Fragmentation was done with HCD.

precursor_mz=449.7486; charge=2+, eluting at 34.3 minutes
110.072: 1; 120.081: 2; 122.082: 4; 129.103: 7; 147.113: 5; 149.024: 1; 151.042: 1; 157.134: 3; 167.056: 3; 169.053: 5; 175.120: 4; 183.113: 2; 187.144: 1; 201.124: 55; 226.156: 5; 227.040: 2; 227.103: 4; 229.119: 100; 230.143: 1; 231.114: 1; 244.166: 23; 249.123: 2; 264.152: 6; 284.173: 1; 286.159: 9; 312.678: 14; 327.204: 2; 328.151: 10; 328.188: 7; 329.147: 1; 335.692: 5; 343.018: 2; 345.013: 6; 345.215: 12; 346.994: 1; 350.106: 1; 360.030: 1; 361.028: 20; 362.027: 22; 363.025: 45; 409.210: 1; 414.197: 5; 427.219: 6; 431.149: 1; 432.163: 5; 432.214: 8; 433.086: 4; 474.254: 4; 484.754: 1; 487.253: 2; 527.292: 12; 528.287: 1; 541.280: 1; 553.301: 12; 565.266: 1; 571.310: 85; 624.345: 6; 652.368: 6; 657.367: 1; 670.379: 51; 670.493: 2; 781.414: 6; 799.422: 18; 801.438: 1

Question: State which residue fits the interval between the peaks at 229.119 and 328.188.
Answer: The gap is 99.069, which matches valine (V), residue mass 99.068.

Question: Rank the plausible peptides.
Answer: VEVPETPK
Confidence: 99%
Competing matches: none close

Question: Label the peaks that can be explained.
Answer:
y1-H2O 129.103
y1 147.113
a2 201.124
y2-H2O 226.156
internal-PE 227.103
b2 229.119
y2 244.166
y5^2 286.159
y3-H2O 327.204
internal-PET 328.151
b3 328.188
y6^2 335.692
y3 345.215
internal-VPET 427.219
y4 474.254
y5-H2O 553.301
y5 571.310
y6-H2O 652.368
y6 670.379
y7-H2O 781.414
y7 799.422

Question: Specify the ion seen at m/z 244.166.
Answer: The ion observed at m/z 244.166 is y2. It represents the last 2 residues (PK), charge 1+.

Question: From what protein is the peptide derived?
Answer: Melanoma-associated antigen D2 (MAGED2, Q9UNF1), residues 37 to 44.

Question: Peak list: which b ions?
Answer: b2 and b3.